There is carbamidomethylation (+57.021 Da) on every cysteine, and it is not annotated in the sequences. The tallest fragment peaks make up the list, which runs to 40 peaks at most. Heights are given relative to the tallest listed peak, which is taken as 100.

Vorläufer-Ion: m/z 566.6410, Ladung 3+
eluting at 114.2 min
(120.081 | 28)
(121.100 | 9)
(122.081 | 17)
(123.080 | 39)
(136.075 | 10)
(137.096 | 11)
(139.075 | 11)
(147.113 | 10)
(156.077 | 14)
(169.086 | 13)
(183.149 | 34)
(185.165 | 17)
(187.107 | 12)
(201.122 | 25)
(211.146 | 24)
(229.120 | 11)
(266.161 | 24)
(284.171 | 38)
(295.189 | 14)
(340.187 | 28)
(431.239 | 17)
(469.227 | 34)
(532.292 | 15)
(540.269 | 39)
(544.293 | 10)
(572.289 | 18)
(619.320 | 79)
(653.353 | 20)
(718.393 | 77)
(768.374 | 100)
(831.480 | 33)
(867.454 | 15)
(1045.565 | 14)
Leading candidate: PLEEALDVIVSTFHK 99%
PTMs: none; Elemental formula: C78H124N18O24; Mass error: -1.4 ppm; Bonds covered: 13 of 14; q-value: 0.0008; Source protein: Protein S100-A4 (S100a4, P05942); Location: 4-18; Protein's organism: Rattus norvegicus; Neutral mass: 1696.901 Da; Order not shown by the fragments: P1-L2
Fragment matches: 147.11 (y1 +K), 284.17 (y2 +H), 431.24 (y3 +F), 532.29 (y4 +T), 619.32 (y5 +S), 718.39 (y6 +V), 831.48 (y7 +I), 1045.57 (y9 +DV), 211.15 (b2 +PL), 340.19 (b3 +E), 469.23 (b4 +E), 540.27 (b5 +A), 653.35 (b6 +L), 768.37 (b7 +D), 867.45 (b8 +V), 266.16 (y2-H2O), 183.15 (a2), 187.11 (int VS), 201.12 (int LD-CO), 229.12 (int LD), 120.08 (Imm-F)

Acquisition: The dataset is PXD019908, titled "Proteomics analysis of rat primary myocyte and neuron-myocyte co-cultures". The sample was taken from Rattus norvegicus. The sample: material: neonatal cardiomyocyte and sympathetic neuron co-culture cells; treatment: co-culture with sympathetic stellate neurons. Protease: trypsin. The peptides were measured on Q Exactive.